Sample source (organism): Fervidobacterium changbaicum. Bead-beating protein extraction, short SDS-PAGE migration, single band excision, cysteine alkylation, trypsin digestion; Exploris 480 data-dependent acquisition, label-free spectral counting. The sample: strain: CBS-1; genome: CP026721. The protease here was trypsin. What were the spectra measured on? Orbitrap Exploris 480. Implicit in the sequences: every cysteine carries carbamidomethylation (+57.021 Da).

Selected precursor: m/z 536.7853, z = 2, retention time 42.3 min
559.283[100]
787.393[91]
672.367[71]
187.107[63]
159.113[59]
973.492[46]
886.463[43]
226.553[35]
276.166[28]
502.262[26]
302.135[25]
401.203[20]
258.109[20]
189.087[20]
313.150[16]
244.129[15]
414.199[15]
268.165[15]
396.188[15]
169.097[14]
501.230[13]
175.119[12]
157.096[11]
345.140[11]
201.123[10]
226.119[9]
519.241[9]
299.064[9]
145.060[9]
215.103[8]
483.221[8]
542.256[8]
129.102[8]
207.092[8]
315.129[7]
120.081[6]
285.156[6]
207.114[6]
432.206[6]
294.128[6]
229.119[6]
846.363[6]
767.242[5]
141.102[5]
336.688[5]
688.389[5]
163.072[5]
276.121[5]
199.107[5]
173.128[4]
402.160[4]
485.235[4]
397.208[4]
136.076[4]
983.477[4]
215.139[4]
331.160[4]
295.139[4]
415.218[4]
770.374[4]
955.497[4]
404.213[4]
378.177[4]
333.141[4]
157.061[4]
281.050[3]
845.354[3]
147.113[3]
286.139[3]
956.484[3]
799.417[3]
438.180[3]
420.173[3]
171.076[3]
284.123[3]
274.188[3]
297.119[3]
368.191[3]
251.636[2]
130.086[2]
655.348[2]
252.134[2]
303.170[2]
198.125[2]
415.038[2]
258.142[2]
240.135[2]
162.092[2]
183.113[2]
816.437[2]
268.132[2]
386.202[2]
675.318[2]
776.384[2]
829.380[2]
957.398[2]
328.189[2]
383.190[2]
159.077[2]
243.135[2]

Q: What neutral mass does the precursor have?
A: It is 1071.556 Da, since (m/z − 1.00728) × 2 gives that value.

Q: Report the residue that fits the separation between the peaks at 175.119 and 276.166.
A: The separation is 101.047, consistent with threonine (T) at residue mass 101.048.

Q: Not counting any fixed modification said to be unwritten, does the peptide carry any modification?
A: No, none to report.

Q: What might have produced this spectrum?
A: VSVDIGPETR
Confidence in the match: very strong

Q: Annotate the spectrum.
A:
559.283,y5
787.393,y7
672.367,y6
187.107,b2
159.113,a2
973.492,y9
886.463,y8
276.166,y2
502.262,y4
302.135,int(SVD)
401.203,b4
268.165,b3-H2O
169.097,b2-H2O
175.119,y1
201.123,int(DI-CO)
215.103,int(VD)
542.256,y5-NH3
229.119,int(DI)
336.688,y6++
485.235,y4-NH3
397.208,int(IGPE)
415.218,int(SVDI)
770.374,y7-NH3
286.139,int(DIG)
284.123,int(GPE)
328.189,int(VDI)
383.190,b4-H2O